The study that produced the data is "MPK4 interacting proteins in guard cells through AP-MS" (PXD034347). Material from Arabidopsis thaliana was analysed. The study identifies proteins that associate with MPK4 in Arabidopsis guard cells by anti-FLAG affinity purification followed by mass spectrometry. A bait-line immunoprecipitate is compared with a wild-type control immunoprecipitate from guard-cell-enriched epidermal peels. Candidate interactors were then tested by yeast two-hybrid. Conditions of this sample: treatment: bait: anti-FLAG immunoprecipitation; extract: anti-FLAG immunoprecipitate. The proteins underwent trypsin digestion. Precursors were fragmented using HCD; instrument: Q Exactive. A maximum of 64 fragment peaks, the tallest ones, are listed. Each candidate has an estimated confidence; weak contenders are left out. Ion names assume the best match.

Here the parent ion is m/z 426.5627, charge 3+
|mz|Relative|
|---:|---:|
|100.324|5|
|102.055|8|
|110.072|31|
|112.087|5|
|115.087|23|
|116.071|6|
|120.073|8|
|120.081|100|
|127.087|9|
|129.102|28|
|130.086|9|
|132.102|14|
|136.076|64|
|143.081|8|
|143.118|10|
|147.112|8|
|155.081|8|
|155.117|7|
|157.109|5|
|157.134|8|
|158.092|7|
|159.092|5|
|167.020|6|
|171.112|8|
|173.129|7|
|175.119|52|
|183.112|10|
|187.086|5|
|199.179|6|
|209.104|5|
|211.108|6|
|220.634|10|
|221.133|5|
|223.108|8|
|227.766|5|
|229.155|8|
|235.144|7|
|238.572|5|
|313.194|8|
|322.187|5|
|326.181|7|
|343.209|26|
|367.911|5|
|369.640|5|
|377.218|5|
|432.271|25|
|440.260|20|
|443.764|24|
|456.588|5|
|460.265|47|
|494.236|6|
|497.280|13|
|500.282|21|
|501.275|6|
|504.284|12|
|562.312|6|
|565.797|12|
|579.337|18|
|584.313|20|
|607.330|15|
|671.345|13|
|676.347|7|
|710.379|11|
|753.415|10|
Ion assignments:
112.087: immonium R-NH3
120.081: b2-NH3²⁺
157.109: y1-H2O
158.092: y1-NH3
175.119: y1
220.634: y4²⁺
313.194: b3
326.181: y3-NH3
343.209: y3
432.271: a4
440.260: y4
460.265: b4
497.280: y5
579.337: a5
584.313: y6
607.330: b5
671.345: y7
676.347: b6-H2O
Likeliest peptide: RVGFFSSGPPAR, 0.99
Mods: none; Monoisotopic mass: 1276.6677 Da; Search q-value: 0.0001; Residues whose order the peaks leave open: R1-G3, P10-A11